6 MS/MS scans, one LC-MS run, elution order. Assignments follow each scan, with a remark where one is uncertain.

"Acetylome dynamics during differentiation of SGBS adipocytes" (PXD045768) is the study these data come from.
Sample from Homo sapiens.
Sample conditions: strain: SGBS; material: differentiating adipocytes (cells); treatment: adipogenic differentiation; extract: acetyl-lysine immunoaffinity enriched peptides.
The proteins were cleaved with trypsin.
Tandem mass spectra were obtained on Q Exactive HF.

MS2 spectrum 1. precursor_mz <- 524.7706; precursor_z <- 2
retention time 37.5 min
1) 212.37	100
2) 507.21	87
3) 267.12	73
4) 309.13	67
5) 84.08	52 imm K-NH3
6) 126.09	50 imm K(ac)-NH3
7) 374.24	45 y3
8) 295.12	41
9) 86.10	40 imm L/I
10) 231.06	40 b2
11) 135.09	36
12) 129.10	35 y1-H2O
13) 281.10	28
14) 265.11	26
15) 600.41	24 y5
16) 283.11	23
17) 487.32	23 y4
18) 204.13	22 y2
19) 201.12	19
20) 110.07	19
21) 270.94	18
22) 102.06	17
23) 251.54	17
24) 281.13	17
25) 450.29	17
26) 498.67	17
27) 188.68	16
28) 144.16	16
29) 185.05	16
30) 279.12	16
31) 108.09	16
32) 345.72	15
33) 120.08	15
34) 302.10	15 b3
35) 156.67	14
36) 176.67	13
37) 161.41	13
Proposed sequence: DDAM[Oxidation]LLK[Acetyl]GK
Probability correct: 99%
Not ruled out: none in contention
Mods: oxidation on M4 and acetylation on K7
Protein: 60 kDa heat shock protein, mitochondrial (HSPD1, P10809)
Order not shown by the fragments: G8-K9

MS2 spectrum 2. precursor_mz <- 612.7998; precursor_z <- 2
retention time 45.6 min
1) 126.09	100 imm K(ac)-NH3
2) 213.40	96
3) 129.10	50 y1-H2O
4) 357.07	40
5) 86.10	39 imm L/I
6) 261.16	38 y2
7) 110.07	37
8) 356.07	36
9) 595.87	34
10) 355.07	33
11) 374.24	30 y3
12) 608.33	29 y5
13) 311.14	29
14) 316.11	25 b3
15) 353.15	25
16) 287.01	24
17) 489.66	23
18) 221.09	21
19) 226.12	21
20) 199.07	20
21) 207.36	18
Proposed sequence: EDAMK[Acetyl]AYINK
Probability correct: 90%
Not ruled out: none in contention
Mods: acetylation on K5
Protein: Acyl-CoA-binding protein (DBI, P07108)
Order not shown by the fragments: E1-A3, M4-K5, A6-Y7, N9-K10

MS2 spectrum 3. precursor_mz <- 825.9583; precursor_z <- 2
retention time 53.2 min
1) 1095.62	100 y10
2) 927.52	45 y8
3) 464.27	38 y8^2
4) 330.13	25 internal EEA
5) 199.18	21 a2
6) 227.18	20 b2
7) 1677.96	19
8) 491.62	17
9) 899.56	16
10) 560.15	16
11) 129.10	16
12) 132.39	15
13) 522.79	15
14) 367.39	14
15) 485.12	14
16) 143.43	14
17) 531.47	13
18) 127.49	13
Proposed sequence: IIEEAPAPGIK[Acetyl]SEVR
Probability correct: 60%
Not ruled out: none in contention

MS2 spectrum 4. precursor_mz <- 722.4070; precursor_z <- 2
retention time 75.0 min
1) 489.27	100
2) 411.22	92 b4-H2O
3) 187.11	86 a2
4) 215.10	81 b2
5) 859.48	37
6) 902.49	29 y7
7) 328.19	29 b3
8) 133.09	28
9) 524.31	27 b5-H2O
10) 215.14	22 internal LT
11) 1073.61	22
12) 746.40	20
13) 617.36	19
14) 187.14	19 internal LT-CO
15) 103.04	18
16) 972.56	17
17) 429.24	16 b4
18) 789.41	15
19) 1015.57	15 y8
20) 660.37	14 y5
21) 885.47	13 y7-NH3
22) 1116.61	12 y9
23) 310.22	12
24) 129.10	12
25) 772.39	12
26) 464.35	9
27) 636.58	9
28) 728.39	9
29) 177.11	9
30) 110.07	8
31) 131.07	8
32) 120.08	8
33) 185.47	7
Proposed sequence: DVLTLELSVEK[Acetyl]R
Probability correct: 55%
Not ruled out: DVTLLELSVEK[Acetyl]R [20%]
The order of two neighbouring residues is in doubt.

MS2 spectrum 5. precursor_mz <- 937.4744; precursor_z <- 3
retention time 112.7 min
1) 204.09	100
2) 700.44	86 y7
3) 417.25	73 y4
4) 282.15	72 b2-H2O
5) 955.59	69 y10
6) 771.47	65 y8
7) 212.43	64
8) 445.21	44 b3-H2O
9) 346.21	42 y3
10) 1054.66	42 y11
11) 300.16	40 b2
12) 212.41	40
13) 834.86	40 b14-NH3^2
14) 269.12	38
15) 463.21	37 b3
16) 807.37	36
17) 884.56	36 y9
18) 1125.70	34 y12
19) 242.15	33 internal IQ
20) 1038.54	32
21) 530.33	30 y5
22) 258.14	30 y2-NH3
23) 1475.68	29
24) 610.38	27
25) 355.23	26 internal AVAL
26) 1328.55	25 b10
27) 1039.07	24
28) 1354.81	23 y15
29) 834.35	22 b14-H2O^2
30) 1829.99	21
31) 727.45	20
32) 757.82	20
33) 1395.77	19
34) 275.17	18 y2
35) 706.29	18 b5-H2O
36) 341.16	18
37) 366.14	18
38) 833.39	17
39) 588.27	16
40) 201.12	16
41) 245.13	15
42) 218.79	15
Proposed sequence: EK[Acetyl]YC[Carbamidomethyl]TFNDDIQGTAAVALAGLLAAQK
Probability correct: 95%
Not ruled out: [Acetyl]-EKYC[Carbamidomethyl]TFNDDIQGTAAVALAGLLAAQK [5%]
These differ only in where the modification sits.
Mods: acetylation on K2 and carbamidomethylation on C4
Protein: NAD-dependent malic enzyme, mitochondrial (ME2, P23368)
Order not shown by the fragments: E1-K2, C4-I10, G12-A14, G20-L21, Q25-K26

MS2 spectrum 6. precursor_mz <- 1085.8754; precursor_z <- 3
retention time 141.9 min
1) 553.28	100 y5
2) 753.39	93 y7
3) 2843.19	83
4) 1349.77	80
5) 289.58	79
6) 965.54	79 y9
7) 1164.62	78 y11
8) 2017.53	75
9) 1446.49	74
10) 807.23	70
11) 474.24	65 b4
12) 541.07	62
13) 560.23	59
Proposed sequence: MTQIM[Oxidation]FEAFNTPAM[Oxidation]YVAIQAVLSLYASGR
Probability correct: 55%
Not ruled out: none in contention